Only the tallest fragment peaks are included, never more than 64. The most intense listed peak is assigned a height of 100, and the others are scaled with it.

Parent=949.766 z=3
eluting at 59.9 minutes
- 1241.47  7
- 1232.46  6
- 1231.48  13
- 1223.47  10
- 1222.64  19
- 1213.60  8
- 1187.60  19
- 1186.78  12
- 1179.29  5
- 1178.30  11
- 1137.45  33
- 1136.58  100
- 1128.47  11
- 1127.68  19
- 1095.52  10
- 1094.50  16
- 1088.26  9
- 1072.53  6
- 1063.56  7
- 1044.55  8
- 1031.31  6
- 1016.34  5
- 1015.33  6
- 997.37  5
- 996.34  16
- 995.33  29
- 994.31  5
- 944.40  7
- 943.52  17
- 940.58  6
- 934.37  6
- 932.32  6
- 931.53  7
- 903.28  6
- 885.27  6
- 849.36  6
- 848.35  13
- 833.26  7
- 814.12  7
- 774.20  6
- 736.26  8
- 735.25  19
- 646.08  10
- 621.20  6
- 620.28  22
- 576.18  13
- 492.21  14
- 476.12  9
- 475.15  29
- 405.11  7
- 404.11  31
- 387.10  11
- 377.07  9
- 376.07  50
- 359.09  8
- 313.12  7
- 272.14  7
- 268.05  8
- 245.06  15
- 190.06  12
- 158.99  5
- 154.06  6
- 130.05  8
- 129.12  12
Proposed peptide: [Carbamidomethyl]-C[Carbamidomethyl]WATPSSDSGDKEQFVFIDKGC[Carbamidomethyl]QK
Posterior probability: 0.65
Identified fragments: Imm-W = 158.99 | a1 = 190.06 | a2 = 376.07 | b2-NH3 = 387.10 | b2 = 404.11 | b2 isotope = 405.11 | b3 = 475.15 | b3 isotope = 476.12 | y4 = 492.21 | b4 = 576.18 | y5 = 620.28 | y5 isotope = 621.20 | y6 = 735.25 | y6 isotope = 736.26 | y13++ = 814.12 | y7 = 848.35 | y7 isotope = 849.36 | y16++ = 943.52 | y8 = 995.33 | y8 isotope = 996.34 | b9-H2O = 1031.31 | y18++ = 1044.55 | y19++ = 1088.26 | y9 = 1094.50 | y9 isotope = 1095.52 | y20-H2O++ = 1127.68 | y20++ = 1136.58 | b20++ or y21-H2O++ = 1178.30 | y22-H2O++ = 1213.60 | y22++ = 1222.64 | y10 = 1241.47

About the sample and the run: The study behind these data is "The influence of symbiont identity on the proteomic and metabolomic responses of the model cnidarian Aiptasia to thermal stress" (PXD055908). The sample originates from Exaiptasia diaphana. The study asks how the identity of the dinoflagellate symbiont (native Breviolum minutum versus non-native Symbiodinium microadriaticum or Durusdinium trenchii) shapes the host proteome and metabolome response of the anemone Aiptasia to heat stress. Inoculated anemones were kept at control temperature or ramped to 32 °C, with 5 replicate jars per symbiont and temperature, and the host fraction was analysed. The sample: material: host tissue fraction (symbionts removed). Digestion protease: trypsin. Tandem mass spectra were obtained on Orbitrap Fusion Lumos by means of HCD fragmentation. The fragment scans are low resolution (about ±0.5 m/z).